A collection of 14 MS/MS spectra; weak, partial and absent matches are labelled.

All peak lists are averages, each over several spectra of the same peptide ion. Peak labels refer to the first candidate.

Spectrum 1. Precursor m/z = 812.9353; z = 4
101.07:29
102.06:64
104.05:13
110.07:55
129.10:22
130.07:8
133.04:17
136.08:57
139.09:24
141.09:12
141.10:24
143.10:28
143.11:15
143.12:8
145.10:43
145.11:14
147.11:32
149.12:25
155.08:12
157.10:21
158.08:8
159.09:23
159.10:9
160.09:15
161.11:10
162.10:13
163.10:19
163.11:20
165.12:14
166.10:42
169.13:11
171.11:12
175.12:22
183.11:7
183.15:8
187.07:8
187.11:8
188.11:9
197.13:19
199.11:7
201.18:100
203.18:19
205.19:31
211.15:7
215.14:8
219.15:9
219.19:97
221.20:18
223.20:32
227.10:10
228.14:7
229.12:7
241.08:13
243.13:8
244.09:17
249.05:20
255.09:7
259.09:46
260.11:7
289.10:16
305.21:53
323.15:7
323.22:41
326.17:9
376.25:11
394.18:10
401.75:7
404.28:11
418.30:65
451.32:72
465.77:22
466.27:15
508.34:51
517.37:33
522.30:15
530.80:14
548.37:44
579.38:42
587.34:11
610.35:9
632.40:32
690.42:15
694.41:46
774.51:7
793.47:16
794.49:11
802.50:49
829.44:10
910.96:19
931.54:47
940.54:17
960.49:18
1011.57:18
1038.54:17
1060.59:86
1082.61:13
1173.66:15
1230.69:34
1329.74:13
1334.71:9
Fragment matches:
* 101.07 = imm. Q
* 102.06 = imm. E
* 110.07 = imm. H
* 133.04 = imm. C(cam)
* 244.09 = int(DAG)
* 305.21 = cleaved tag
* 323.15 = int(AGGH)
* 418.30 = b1
* 451.32 = y1
* 508.34 = y2
* 517.37 = b2
* 579.38 = y3
* 610.35 = y9++
* 632.40 = b3
* 694.41 = y4
* 774.51 = a5
* 793.47 = y5
* 802.50 = b5
* 910.96 = y15++
* 931.54 = b6
* 940.54 = y6
* 960.49 = y16++
* 1011.57 = y7
* 1038.54 = y18++
* 1060.59 = b7
* 1082.61 = y8
* 1173.66 = b8
* 1230.69 = b9
* 1329.74 = b10
Top hit: [iTRAQ8plex]-LVDGLEEIGVVC[Carbamidomethyl]QQAGGHAAFVDAGK[iTRAQ8plex] (99%)
Protein match: Tryptophanase (tnaA, P0A853)

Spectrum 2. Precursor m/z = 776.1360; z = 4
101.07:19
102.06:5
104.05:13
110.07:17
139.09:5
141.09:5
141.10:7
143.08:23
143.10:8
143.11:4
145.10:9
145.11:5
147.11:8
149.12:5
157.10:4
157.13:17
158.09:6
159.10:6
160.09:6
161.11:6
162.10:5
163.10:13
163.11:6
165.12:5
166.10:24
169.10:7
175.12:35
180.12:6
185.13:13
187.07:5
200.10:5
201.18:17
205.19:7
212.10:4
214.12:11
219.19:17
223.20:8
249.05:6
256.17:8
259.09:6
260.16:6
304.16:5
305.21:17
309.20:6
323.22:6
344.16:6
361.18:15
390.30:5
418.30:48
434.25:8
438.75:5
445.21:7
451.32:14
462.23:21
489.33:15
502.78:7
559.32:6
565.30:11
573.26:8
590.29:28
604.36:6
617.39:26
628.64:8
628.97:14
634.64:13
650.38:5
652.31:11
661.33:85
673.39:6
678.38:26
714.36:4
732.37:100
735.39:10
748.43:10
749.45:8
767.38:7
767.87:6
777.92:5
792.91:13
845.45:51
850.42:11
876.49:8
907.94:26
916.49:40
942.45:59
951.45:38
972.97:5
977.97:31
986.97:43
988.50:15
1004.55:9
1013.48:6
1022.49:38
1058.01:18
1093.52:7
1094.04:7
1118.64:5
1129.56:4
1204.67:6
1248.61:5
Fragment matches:
* 101.07 = imm. Q
* 102.06 = imm. E
* 104.05 = imm. M
* 110.07 = imm. H
* 143.08 = int(AA)
* 157.13 = int(AL-CO)
* 158.09 = y1-NH3
* 175.12 = y1
* 185.13 = int(AL)
* 187.07 = int(GE)
* 200.10 = int(AQ)
* 214.12 = int(AAA)
* 256.17 = int(AAL)
* 304.16 = y2
* 305.21 = cleaved tag
* 344.16 = y3-NH3
* 361.18 = y3
* 390.30 = a1
* 418.30 = b1
* 445.21 = y4-NH3
* 462.23 = y4
* 489.33 = b2
* 565.30 = y12++
* 573.26 = y5-NH3
* 590.29 = y5
* 617.39 = b3
* 661.33 = y6
* 714.36 = y7-H2O
* 732.37 = y7
* 735.39 = b10++
* 748.43 = b4
* 792.91 = b11++
* 845.45 = y8
* 850.42 = b12++
* 876.49 = b5
* 907.94 = b13++
* 916.49 = y9
* 942.45 = b14-H2O++
* 951.45 = b14++
* 977.97 = b15-H2O++
* 986.97 = b15++
* 1004.55 = b6
* 1013.48 = b16-H2O++
* 1022.49 = b16++
* 1058.01 = b17++
* 1093.52 = b18++
* 1094.04 = b18++ 13C
* 1204.67 = b8
Top hit: [iTRAQ8plex]-LAQMQQLSHQDDDSAAAAALAAQTGER (99%)
Protein match: Protein translocase subunit SecA (secA, P10408)

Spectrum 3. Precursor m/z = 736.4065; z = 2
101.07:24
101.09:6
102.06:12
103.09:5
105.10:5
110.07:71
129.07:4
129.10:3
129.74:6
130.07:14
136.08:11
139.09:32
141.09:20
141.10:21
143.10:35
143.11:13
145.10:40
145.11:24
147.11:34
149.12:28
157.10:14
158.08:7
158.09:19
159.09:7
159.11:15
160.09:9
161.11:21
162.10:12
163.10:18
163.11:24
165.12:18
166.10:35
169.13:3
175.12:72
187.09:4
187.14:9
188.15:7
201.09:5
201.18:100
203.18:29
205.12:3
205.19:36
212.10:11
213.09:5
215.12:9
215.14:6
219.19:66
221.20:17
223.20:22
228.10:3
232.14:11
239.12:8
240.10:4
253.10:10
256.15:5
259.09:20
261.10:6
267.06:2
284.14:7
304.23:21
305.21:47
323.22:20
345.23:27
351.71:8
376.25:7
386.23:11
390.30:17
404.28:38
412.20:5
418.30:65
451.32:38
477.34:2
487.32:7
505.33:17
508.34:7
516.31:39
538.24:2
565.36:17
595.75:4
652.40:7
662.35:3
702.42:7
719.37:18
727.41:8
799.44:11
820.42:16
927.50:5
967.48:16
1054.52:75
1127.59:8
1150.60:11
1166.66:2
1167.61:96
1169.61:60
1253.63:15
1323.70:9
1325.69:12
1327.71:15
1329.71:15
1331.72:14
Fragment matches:
* 102.06 = imm. E
* 158.09 = y1-NH3
* 175.12 = y1
* 215.12 = y2-NH3
* 232.14 = y2
* 305.21 = cleaved tag
* 345.23 = y3
* 390.30 = a1
* 418.30 = b1
* 477.34 = a2
* 487.32 = b2-H2O
* 505.33 = b2
* 652.40 = b3
* 662.35 = y6
* 719.37 = y7
* 727.41 = parent-H2O++
* 820.42 = y8
* 967.48 = y9
* 1054.52 = y10
* 1127.59 = b8
Top hit: [iTRAQ8plex]-LSFTGSTEIGR (99%)
Protein match: Succinate-semialdehyde dehydrogenase [NADP(+)] GabD (gabD, P25526)

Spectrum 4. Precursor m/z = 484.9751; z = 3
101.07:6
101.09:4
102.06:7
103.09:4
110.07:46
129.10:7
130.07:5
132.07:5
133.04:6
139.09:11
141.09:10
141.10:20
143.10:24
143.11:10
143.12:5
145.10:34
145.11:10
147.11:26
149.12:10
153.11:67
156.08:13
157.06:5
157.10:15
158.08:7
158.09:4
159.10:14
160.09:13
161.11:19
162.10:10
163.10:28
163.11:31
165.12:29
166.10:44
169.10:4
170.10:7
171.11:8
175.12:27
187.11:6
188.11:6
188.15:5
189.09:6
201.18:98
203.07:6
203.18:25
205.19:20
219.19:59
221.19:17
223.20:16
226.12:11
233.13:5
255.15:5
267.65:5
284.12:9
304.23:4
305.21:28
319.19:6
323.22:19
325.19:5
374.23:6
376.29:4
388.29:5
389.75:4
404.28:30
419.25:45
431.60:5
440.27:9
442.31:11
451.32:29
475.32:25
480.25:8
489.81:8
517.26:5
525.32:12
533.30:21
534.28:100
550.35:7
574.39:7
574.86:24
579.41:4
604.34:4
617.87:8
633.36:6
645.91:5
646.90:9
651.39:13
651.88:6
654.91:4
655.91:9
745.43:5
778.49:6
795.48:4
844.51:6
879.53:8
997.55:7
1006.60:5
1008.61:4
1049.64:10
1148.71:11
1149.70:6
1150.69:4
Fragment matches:
* 158.09 = y1-NH3
* 175.12 = y1
* 305.21 = cleaved tag
* 376.29 = a1
* 389.75 = y4++
* 404.28 = b1
* 440.27 = y5++
* 475.32 = b2
* 489.81 = y6++
* 525.32 = y7++
* 574.39 = b3
* 778.49 = y4
* 879.53 = y5
* 1049.64 = y7
Top hit: [iTRAQ8plex]-VAVTGNK[iTRAQ8plex]R (90%)
Protein match: Large ribosomal subunit protein uL13 (rplM, P0AA10)

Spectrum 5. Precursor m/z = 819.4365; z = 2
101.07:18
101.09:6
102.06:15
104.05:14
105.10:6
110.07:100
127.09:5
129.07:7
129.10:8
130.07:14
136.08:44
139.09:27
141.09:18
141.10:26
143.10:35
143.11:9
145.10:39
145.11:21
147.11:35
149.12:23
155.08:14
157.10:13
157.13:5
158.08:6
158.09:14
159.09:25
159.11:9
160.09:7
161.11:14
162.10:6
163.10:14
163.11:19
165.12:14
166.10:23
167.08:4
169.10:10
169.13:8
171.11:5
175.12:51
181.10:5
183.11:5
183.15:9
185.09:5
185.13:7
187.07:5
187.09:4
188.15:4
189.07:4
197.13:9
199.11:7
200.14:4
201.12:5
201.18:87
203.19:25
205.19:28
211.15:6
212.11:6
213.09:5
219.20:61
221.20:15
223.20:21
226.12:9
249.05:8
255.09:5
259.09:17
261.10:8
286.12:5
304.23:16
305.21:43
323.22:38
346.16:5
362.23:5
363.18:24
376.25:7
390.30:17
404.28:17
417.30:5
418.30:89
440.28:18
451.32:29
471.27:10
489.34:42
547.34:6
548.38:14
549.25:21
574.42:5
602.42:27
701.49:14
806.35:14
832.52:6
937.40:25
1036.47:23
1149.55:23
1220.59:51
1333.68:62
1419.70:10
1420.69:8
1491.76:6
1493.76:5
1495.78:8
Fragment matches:
* 102.06 = imm. E
* 104.05 = imm. M
* 158.09 = y1-NH3
* 175.12 = y1
* 305.21 = cleaved tag
* 346.16 = y3-NH3
* 363.18 = y3
* 390.30 = a1
* 418.30 = b1
* 489.34 = b2
* 549.25 = y5
* 574.42 = a3
* 602.42 = b3
* 701.49 = b4
* 806.35 = y8
* 832.52 = b5
* 937.40 = y9
* 1036.47 = y10
* 1149.55 = y11
* 1220.59 = y12
Top hit: [iTRAQ8plex]-LALVMGAEGEGMR (99%)
Protein match: 23S rRNA (guanosine-2'-O-)-methyltransferase RlmB (rlmB, P63177)

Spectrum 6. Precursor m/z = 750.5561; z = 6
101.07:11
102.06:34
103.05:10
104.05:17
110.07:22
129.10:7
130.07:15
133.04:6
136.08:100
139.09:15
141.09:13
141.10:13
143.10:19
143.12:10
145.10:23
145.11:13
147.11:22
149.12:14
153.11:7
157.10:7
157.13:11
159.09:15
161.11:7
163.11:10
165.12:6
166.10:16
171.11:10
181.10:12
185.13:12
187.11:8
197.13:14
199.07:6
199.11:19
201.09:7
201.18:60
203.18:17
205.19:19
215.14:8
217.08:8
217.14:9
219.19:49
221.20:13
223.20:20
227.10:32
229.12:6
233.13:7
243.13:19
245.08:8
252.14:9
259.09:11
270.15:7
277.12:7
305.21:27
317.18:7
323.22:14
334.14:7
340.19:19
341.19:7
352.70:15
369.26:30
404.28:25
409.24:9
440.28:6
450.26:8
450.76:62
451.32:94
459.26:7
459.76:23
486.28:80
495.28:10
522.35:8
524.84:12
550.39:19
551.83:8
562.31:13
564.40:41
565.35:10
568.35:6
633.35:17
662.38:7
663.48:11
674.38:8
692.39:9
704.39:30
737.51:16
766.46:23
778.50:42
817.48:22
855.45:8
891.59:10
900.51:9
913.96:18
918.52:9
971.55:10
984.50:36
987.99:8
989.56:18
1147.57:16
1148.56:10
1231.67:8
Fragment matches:
* 101.07 = imm. Q
* 102.06 = imm. E
* 133.04 = imm. C(cam)
* 159.09 = imm. W
* 305.21 = cleaved tag
* 369.26 = b1++
* 451.32 = y1
* 524.84 = b4++
* 565.35 = y2
* 568.35 = b5++
* 662.38 = y3-NH3
* 737.51 = b1
* 913.96 = b10++
Top hit: [iTRAQ8plex]-K[iTRAQ8plex]PVN[Deamidated]SWTC[Carbamidomethyl]EDFLAVDESFQPTAVGFAEALNNK[iTRAQ8plex] (60%)

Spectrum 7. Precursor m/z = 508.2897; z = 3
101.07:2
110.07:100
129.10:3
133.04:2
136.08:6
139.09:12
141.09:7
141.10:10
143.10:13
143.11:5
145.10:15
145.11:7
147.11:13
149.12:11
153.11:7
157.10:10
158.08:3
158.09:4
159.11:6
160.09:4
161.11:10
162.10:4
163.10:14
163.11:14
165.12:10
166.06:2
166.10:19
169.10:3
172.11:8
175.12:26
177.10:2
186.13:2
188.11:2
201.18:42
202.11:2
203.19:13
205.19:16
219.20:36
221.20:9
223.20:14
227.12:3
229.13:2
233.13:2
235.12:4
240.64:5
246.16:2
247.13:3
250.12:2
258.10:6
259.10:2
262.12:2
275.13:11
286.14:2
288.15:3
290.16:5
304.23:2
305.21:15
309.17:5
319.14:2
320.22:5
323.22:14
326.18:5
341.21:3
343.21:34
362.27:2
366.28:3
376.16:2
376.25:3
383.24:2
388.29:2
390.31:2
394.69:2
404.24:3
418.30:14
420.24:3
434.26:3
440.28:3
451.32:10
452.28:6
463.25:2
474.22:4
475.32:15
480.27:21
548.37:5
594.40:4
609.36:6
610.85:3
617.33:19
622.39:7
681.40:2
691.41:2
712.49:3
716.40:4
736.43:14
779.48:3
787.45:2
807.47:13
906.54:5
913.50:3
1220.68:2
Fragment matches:
* 110.07 = imm. H
* 158.09 = y1-NH3
* 172.11 = y3++
* 175.12 = y1
* 229.13 = y2-NH3
* 240.64 = y4++
* 246.16 = y2
* 305.21 = cleaved tag
* 309.17 = y5++
* 319.14 = int(GFN)
* 326.18 = y3-NH3
* 343.21 = y3
* 390.31 = a1
* 418.30 = b1
* 463.25 = y4-NH3
* 475.32 = b2
* 480.27 = y4
* 594.40 = a3
* 617.33 = y5
* 622.39 = b3
* 716.40 = y6
* 736.43 = b4
* 779.48 = a5
* 787.45 = y7
* 807.47 = b5
* 906.54 = b6
Top hit: [iTRAQ8plex]-LGFNAVHHPAR (99%)
Protein match: Erythronate-4-phosphate dehydrogenase (pdxB, P05459)

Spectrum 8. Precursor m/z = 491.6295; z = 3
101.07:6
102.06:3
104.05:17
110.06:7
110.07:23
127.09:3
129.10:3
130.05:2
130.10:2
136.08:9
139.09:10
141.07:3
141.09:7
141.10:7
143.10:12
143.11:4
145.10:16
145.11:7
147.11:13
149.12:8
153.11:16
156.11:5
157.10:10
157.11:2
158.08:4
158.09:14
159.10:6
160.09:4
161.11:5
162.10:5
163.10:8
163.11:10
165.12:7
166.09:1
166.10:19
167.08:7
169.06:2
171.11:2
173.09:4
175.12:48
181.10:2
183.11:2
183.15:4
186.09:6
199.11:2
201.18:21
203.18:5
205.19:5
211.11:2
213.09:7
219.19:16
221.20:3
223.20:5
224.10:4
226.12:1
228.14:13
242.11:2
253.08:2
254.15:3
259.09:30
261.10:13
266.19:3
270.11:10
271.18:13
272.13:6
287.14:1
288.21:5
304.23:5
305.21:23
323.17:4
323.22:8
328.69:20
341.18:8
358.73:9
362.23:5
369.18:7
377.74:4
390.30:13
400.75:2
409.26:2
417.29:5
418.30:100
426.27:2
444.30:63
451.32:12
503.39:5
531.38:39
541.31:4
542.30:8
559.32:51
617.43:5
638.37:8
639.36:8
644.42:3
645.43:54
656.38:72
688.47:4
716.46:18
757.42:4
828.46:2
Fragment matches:
* 129.10 = int(GV-CO)
* 145.10 = int(AT-CO)
* 157.10 = int(GV)
* 157.11 = y1-H2O
* 158.09 = y1-NH3
* 171.11 = int(TP-CO)
* 173.09 = int(AT)
* 175.12 = y1
* 181.10 = int(TP-H2O)
* 186.09 = int(NA)
* 199.11 = int(TP)
* 213.09 = int(PN[Deamidated])
* 228.14 = int(LN)
* 270.11 = int(PN[Deamidated]G)
* 271.18 = y2-NH3
* 272.13 = int(N[Deamidated]GV)
* 287.14 = int(NAT)
* 288.21 = y2
* 305.21 = cleaved tag
* 328.69 = y6++
* 369.18 = int(PN[Deamidated]GV)
* 390.30 = a1
* 418.30 = b1
* 444.30 = y4
* 503.39 = a2
* 531.38 = b2
* 542.30 = y5-NH3
* 559.32 = y5
* 617.43 = a3
* 639.36 = y6-NH3
* 645.43 = b3
* 656.38 = y6
* 688.47 = a4
* 716.46 = b4
* 757.42 = y7
* 828.46 = y8
Top hit: [iTRAQ8plex]-LLNATPN[Deamidated]GVIR (99%)
Protein match: Cytosol non-specific dipeptidase (pepD, P15288)

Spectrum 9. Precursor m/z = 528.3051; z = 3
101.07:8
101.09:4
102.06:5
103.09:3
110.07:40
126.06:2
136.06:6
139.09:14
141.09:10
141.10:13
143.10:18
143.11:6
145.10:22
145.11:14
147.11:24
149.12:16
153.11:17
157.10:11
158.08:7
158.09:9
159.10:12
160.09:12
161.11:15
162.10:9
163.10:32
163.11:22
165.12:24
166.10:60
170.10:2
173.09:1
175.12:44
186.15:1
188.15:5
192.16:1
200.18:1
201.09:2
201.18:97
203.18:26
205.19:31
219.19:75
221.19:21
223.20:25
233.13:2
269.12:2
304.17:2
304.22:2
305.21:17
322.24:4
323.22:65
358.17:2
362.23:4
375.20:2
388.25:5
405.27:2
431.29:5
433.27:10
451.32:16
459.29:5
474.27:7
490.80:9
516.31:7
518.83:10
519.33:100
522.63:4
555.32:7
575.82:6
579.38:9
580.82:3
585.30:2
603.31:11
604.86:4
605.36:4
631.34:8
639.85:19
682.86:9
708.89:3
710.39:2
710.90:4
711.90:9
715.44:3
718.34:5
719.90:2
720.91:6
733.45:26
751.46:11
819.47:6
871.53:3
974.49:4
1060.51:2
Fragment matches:
* 101.07 = imm. Q
* 102.06 = imm. E
* 158.09 = y1-NH3
* 175.12 = y1
* 304.17 = y2
* 305.21 = cleaved tag
* 358.17 = y3-NH3
* 375.20 = y3
* 405.27 = a1
* 433.27 = b1
* 474.27 = y4
* 490.80 = b3++
* 522.63 = parent-NH3+++
* 555.32 = b4++
* 575.82 = y7++
* 585.30 = y5-H2O
* 603.31 = y5
* 604.86 = b5++
* 605.36 = b5++ 13C
* 718.34 = y6
Top hit: [iTRAQ8plex]-QK[iTRAQ8plex]DEVAER (90%)
Protein match: Protein YqjC (yqjC, P42616)

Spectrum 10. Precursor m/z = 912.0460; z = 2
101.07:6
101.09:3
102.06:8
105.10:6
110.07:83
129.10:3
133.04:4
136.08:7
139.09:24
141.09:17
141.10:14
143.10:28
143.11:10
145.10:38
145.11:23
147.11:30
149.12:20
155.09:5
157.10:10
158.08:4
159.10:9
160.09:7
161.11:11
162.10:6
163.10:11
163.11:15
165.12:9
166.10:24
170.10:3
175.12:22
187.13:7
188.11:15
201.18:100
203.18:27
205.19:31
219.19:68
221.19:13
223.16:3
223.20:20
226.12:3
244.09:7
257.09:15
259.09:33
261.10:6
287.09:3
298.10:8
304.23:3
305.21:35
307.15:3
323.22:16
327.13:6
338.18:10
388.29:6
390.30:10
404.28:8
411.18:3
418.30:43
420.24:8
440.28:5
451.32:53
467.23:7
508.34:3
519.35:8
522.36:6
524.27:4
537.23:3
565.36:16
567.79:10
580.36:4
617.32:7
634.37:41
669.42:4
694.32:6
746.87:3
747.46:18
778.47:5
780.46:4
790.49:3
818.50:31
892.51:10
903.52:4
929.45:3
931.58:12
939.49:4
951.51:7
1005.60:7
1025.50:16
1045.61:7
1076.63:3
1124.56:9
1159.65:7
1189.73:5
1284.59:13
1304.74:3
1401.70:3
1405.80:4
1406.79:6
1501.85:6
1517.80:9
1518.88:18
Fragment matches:
* 305.21 = cleaved tag
* 390.30 = a1
* 418.30 = b1
* 451.32 = y1
* 519.35 = b2
* 565.36 = y2
* 634.37 = b3
* 747.46 = b4
* 778.47 = y4
* 790.49 = a5
* 818.50 = b5
* 892.51 = y5
* 903.52 = parent-NH3++
* 931.58 = b6
* 1005.60 = y6
* 1045.61 = b7
* 1076.63 = y7
* 1159.65 = b8
* 1189.73 = y8
* 1304.74 = y9
* 1405.80 = y10
* 1406.79 = y10 13C
Top hit: [iTRAQ8plex]-LTDLAINNVNK[iTRAQ8plex] (99%)
Protein match: Protein YciF (yciF, P21362)

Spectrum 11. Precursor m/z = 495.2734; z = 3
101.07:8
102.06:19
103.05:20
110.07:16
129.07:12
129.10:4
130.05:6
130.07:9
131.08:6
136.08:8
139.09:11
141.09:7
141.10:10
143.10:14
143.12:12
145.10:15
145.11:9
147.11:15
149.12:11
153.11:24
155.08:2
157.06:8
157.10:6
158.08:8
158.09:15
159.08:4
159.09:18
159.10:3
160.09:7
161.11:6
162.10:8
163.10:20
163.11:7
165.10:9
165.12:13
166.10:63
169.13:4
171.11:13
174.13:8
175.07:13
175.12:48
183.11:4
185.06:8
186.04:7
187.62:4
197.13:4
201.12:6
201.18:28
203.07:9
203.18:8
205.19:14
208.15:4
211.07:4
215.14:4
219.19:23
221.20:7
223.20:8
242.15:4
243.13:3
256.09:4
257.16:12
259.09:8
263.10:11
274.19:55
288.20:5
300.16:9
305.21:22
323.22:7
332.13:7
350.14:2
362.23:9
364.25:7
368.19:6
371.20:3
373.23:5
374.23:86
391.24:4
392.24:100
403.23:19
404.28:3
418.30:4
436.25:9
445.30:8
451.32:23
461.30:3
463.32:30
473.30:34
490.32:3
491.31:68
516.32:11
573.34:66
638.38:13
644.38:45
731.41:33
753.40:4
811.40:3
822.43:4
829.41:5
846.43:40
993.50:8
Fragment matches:
* 101.07 = int(AG-CO)
* 102.06 = imm. E
* 129.07 = int(AG)
* 131.08 = int(SA-CO)
* 143.12 = int(GL-CO)
* 158.09 = y1-NH3
* 159.08 = int(SA)
* 171.11 = int(GL)
* 175.07 = int(N[Deamidated]S-CO)
* 175.12 = y1
* 185.06 = int(N[Deamidated]S-H2O)
* 203.07 = int(N[Deamidated]S)
* 215.14 = int(LE-CO)
* 242.15 = int(AGL)
* 243.13 = int(LE)
* 257.16 = y2-NH3
* 263.10 = int(FN[Deamidated])
* 274.19 = y2
* 300.16 = int(GLE)
* 305.21 = cleaved tag
* 332.13 = int(FN[Deamidated]S-H2O)
* 350.14 = int(FN[Deamidated]S)
* 364.25 = a1
* 371.20 = int(AGLE)
* 392.24 = b1
* 403.23 = y3
* 463.32 = a2
* 473.30 = b2-H2O
* 491.31 = b2
* 516.32 = y4
* 573.34 = y5
* 638.38 = b3
* 644.38 = y6
* 731.41 = y7
* 753.40 = b4
* 822.43 = b5-H2O
* 829.41 = y8-NH3
* 846.43 = y8
* 993.50 = y9
Top hit: [iTRAQ8plex]-SVFN[Deamidated]SAGLEVR (99%)
Protein match: Aspartate aminotransferase (aspC, P00509)

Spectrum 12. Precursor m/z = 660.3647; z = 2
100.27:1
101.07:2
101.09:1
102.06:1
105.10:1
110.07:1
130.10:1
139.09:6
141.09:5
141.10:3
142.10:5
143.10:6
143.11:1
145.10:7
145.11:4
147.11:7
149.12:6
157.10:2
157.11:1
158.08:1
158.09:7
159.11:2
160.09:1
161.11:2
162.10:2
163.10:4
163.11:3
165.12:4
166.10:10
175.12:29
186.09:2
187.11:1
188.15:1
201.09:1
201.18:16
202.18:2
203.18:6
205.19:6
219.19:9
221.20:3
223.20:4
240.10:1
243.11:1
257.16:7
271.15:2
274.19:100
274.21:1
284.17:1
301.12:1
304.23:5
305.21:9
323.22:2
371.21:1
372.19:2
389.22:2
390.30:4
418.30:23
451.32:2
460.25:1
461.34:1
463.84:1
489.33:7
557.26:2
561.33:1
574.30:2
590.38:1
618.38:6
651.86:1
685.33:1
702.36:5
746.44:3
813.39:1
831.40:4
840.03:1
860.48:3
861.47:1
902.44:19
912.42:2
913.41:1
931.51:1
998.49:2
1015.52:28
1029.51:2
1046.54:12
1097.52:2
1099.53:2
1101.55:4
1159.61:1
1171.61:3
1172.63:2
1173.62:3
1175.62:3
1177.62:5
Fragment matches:
* 101.07 = imm. Q
* 102.06 = imm. E
* 157.11 = y1-H2O
* 158.09 = y1-NH3
* 175.12 = y1
* 186.09 = int(NA)
* 201.09 = int(AE)
* 243.11 = int(QN)
* 257.16 = y2-NH3
* 274.19 = y2
* 301.12 = int(NAD)
* 305.21 = cleaved tag
* 371.21 = y3-H2O
* 372.19 = y3-NH3
* 389.22 = y3
* 390.30 = a1
* 418.30 = b1
* 460.25 = y4
* 461.34 = a2
* 489.33 = b2
* 557.26 = y5-NH3
* 574.30 = y5
* 590.38 = a3
* 618.38 = b3
* 651.86 = parent-NH3++
* 685.33 = y6-NH3
* 702.36 = y6
* 746.44 = b4
* 813.39 = y7-H2O
* 831.40 = y7
* 860.48 = b5
* 861.47 = b5 13C
* 902.44 = y8
* 931.51 = b6
* 1029.51 = b7-NH3
* 1046.54 = b7
Top hit: [iTRAQ8plex]-LAEQNADVR (99%)
Protein match: D-alanyl-D-alanine carboxypeptidase DacA (dacA, P0AEB2)

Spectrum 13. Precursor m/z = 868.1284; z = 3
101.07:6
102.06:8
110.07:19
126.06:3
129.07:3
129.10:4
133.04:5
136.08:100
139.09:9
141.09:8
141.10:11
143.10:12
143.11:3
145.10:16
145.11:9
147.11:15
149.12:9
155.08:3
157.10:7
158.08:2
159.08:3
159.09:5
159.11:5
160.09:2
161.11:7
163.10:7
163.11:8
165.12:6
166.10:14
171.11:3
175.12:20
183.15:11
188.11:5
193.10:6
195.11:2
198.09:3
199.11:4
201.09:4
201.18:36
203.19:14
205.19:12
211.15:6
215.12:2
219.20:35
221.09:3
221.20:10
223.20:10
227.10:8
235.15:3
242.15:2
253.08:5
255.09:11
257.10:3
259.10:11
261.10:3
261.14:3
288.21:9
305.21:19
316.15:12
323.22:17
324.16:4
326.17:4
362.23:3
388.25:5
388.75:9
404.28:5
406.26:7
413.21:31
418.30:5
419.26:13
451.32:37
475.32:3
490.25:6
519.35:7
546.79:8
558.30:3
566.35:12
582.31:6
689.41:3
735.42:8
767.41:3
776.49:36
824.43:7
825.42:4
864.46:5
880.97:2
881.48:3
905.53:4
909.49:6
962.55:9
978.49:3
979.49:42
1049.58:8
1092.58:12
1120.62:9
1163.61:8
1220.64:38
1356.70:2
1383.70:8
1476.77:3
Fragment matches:
* 102.06 = imm. E
* 136.08 = imm. Y
* 242.15 = int(IAG)
* 305.21 = cleaved tag
* 326.17 = int(PLD)
* 388.75 = y4++
* 406.26 = b1
* 451.32 = y1
* 519.35 = b2
* 566.35 = y2
* 735.42 = b4
* 776.49 = y4
* 864.46 = b5
* 905.53 = y5
* 962.55 = y6
* 979.49 = b6
* 1049.58 = y7
* 1092.58 = b7
* 1120.62 = y8
* 1163.61 = b8
* 1220.64 = b9
* 1383.70 = b10
Top hit: [iTRAQ8plex]-TLTDEDIAGYVASGEPLDK[iTRAQ8plex] (99%)

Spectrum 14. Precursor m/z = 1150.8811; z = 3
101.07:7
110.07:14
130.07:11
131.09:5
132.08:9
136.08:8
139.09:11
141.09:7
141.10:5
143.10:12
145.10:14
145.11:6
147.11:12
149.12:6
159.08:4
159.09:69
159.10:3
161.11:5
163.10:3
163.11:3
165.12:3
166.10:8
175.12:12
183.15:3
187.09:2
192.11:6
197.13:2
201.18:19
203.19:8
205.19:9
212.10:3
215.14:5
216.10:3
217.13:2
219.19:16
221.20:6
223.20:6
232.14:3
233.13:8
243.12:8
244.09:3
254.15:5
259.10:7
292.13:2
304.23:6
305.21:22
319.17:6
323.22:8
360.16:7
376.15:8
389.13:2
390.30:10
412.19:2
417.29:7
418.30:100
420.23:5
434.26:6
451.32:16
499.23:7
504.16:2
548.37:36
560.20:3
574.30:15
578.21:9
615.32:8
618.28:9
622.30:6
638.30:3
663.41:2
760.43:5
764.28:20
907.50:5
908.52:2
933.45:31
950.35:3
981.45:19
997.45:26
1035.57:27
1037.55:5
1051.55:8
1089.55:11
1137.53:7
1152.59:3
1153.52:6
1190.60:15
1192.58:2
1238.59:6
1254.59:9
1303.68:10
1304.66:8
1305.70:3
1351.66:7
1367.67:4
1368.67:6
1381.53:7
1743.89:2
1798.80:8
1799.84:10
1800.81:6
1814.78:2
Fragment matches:
* 101.07 = imm. Q
* 136.08 = imm. Y
* 159.09 = imm. W
* 175.12 = y1
* 232.14 = y2
* 254.15 = int(GVP)
* 305.21 = cleaved tag
* 319.17 = y3
* 360.16 = int(PFD)
* 376.15 = int(PYD)
* 389.13 = int(DSDA)
* 390.30 = a1
* 418.30 = b1
* 420.23 = y4
* 499.23 = y9++
* 574.30 = y6-CH4SO
* 578.21 = int(PYDSD)
* 618.28 = int(PMNFQ)
* 638.30 = y6
* 760.43 = b4
* 907.50 = b5
* 908.52 = b5 13C
* 933.45 = y9-CH4SO
* 997.45 = y9
* 1035.57 = b6
* 1089.55 = y11-CH4SO
* 1153.52 = y11
* 1190.60 = y12-CH4SO
* 1254.59 = y12
* 1303.68 = y13-CH4SO
* 1367.67 = y13
* 1368.67 = y13 13C
Top hit: [iTRAQ8plex]-LPMNFQPYDSDADWVITGVPFDM[Oxidation]ATSGR (98%)
Protein match: Agmatinase (speB, P60651)

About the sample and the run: Taxonomy: Escherichia coli. Tandem mass spectra were obtained by HCD.